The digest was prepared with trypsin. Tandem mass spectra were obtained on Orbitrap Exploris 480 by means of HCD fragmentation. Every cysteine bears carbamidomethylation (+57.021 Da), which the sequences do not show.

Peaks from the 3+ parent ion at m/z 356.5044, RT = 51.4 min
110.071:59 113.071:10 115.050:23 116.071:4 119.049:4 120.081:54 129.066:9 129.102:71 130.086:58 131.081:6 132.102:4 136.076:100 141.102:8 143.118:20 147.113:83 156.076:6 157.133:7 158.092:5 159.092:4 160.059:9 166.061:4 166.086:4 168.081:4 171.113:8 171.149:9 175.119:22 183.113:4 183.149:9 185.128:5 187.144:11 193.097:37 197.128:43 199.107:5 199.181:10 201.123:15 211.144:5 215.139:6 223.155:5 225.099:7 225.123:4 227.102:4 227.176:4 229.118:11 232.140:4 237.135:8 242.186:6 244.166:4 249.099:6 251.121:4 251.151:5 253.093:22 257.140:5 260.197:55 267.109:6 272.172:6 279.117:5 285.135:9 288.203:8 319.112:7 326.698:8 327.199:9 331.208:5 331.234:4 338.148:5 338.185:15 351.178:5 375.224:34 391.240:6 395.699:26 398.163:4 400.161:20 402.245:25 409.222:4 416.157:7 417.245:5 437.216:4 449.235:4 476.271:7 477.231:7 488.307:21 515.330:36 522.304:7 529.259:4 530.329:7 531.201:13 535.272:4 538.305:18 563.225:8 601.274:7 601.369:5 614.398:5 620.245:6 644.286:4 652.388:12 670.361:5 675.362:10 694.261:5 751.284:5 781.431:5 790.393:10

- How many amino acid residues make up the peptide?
  Peptide length = 9 residues.

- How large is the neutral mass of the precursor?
  The neutral mass is 1066.491 Da, from (m/z − 1.00728) × 3.

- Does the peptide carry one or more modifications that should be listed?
  No modifications to list.

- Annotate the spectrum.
  147.113 = y1 +K, 260.197 = y2 +L, 391.240 = y3 +M, 538.305 = y4 +F, 675.362 = y5 +H, 338.185 = y5++, 790.393 = y6 +D, 395.699 = y6++, 477.231 = y7++ +Y, 115.050 = b2 +GG, 129.102 = y1-H2O, 130.086 = y1-NH3, 242.186 = y2-H2O, 400.161 = internal-DHF, 416.157 = internal-YDH, 529.259 = internal-HFML, 531.201 = internal-DHFM, 563.225 = internal-YDHF, 110.071 = Imm-H, 120.081 = Imm-F, 136.076 = Imm-Y

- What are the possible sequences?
  GGYDHFMLK (confidence 0.99)
Probable second peptide in the scan: IGLEHIAVGR [z=3] - 171.113 = b2, 175.119 = y1, 232.140 = y2, 331.208 = y3, 402.245 = y4, 515.330 = y5, 652.388 = y6, 781.431 = y7